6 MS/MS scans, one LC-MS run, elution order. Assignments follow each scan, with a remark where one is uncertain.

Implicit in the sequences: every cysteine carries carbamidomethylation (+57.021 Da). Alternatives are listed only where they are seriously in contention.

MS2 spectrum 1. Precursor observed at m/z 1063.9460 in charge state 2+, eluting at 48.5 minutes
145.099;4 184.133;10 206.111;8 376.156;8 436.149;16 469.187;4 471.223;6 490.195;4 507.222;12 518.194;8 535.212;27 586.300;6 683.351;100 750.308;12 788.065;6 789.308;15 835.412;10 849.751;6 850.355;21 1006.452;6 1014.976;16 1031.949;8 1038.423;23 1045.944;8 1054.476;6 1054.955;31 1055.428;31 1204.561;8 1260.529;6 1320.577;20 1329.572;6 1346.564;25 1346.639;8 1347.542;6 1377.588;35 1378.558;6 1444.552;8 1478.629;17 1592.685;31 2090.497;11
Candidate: SSM[Oxidation]NVNTGGGPASTS[Phospho]PPYGIH, 85%; or none of these, 15%
Mods: oxidation on M3 and phosphorylation on S15
Share of listed intensity explained: 79%
Measured neutral mass: 2125.877 Da
Labelled peaks: 436.149 [b4], 471.223 [b5-CH4SO], 507.222 [a5], 518.194 [b5-NH3], 535.212 [b5], 586.300 [y5], 683.351 [y6], 750.308 [b7], 789.308 [b8-H2O], 850.355 [y7], 1014.976 [precursor-H3PO4 2+], 1031.949 [precursor-CH4SO 2+], 1038.423 [y9], 1054.955 [precursor-H2O 2+], 1055.428 [precursor-NH3 2+], 1260.529 [b14-NH3], 1320.577 [y13], 1346.564 [b15-H3PO4], 1377.588 [y14], 1444.552 [b15], 1478.629 [y15], 1592.685 [y16]

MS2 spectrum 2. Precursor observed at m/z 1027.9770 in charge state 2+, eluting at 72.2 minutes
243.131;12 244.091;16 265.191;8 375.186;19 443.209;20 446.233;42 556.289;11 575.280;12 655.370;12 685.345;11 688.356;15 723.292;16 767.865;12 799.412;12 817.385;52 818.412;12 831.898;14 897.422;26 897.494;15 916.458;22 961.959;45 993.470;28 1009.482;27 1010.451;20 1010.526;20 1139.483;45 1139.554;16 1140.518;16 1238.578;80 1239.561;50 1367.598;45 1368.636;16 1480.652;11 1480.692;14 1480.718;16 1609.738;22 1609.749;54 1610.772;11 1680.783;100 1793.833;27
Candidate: DSNDGSEHALLVELEALEN, 90%
Mods: none
Share of listed intensity explained: 58%
Measured neutral mass: 2053.939 Da
Labelled peaks: 243.131 [int(EL)], 244.091 [y2-H2O], 375.186 [y3], 446.233 [y4], 688.356 [y6], 817.385 [y7], 831.898 [b16-H2O 2+], 897.422 [b17 2+], 916.458 [y8], 961.959 [b18 2+], 1139.483 [b11], 1238.578 [b12], 1367.598 [b13], 1480.692 [b14], 1609.738 [b15], 1680.783 [b16], 1793.833 [b17]

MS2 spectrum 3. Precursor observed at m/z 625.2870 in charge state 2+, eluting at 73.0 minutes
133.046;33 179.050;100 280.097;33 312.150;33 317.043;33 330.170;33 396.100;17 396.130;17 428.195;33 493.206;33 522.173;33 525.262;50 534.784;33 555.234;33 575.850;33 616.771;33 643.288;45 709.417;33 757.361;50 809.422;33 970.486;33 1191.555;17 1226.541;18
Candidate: DTLGQEINVTC, 55%; or none of these, 45%
Measured neutral mass: 1248.559 Da
Labelled peaks: 179.050 [y1], 280.097 [y2], 312.150 [b3-H2O], 330.170 [b3], 493.206 [y4], 616.771 [precursor-NH3 2+], 757.361 [b7], 970.486 [b9]

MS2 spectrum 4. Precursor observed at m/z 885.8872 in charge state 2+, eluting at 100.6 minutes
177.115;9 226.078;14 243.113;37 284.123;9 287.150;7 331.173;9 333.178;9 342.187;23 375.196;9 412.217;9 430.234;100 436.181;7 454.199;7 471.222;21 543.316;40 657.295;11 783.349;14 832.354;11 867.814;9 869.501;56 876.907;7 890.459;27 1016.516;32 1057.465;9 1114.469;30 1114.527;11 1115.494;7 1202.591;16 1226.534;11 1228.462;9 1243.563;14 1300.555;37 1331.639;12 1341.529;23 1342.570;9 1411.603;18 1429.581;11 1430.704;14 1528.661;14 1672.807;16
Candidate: NQVEWGS[Phospho]PSYLPGEK, 99%
Mods: phosphorylation on S7
Share of listed intensity explained: 73%
Measured neutral mass: 1769.760 Da
Labelled peaks: 226.078 [b2-NH3], 243.113 [b2], 284.123 [int(PGE)], 333.178 [y3], 412.217 [y4-H2O], 430.234 [y4], 454.199 [b4-NH3], 471.222 [b4], 543.316 [y5], 657.295 [b5], 783.349 [b7-H3PO4], 890.459 [y8], 1016.516 [y10-H3PO4], 1057.465 [y9], 1114.469 [y10], 1202.591 [y11-H3PO4], 1228.462 [b10], 1243.563 [b11-H3PO4], 1300.555 [y11], 1331.639 [y12-H3PO4], 1341.529 [b11], 1411.603 [y12-H2O], 1429.581 [y12], 1430.704 [y13-H3PO4], 1528.661 [y13]

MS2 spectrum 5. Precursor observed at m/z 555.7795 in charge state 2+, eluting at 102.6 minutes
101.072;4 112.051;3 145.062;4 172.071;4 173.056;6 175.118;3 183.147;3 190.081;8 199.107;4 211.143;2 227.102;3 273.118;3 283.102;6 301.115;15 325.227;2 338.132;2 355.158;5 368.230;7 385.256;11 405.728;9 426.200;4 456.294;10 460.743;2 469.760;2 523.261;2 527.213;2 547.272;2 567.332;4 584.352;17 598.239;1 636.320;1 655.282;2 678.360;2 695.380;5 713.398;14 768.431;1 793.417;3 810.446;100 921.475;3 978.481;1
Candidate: N[Deamidated]GQPEQAPLR, 99%
Mods: deamidation on N1
Share of listed intensity explained: 85%
Measured neutral mass: 1109.544 Da
Labelled peaks: 101.072 [imm(Q)], 145.062 [a2], 173.056 [b2], 175.118 [y1], 199.107 [int(PE-CO)], 211.143 [int(PL)], 227.102 [int(PE)], 273.118 [a3], 283.102 [b3-H2O], 301.115 [b3], 368.230 [y3-NH3], 385.256 [y3], 405.728 [y7 2+], 426.200 [int(PEQA)], 456.294 [y4], 469.760 [y8 2+], 527.213 [b5], 547.272 [precursor-NH3 2+], 567.332 [y5-NH3], 584.352 [y5], 695.380 [y6-H2O], 713.398 [y6], 793.417 [y7-NH3], 810.446 [y7], 921.475 [y8-NH3]

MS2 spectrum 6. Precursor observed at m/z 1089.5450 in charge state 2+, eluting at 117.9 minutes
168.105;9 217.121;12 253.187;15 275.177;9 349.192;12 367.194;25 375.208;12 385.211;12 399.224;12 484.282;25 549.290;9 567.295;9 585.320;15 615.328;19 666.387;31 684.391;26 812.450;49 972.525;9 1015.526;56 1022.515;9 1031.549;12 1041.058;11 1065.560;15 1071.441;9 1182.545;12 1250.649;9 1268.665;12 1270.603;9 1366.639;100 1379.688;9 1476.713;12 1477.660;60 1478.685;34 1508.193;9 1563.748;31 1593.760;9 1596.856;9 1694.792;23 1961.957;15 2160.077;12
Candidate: SPTVVTVQPSS[Phospho]PRFPISTPT, 80%; or SPTVVTVQPS[Phospho]SPRFPISTPT, 5%; or none of these, 15%
The peaks do not settle the modification site.
Measured neutral mass: 2177.075 Da
Labelled peaks, taking the likeliest candidate: 217.121 [y2], 367.194 [b4-H2O], 385.211 [b4], 399.224 [int(PIST)], 484.282 [b5], 585.320 [b6], 615.328 [y6], 666.387 [b7-H2O], 684.391 [b7], 812.450 [b8], 1065.560 [b11-H3PO4], 1182.545 [y10], 1268.665 [y12-H3PO4], 1366.639 [y12], 1476.713 [y13-H2O], 1477.660 [y13-NH3], 1563.748 [b14], 1593.760 [y14], 1596.856 [y15-H3PO4], 1694.792 [y15], 1961.957 [b18]

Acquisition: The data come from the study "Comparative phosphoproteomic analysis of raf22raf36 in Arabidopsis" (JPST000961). The sample was sourced from Arabidopsis thaliana. Phosphopeptide-enriched protein digests from Arabidopsis plants analysed by LC-MS/MS on a TripleTOF 5600. The proteins had been digested by trypsin. Mass spectrometer used: TripleTOF 5600.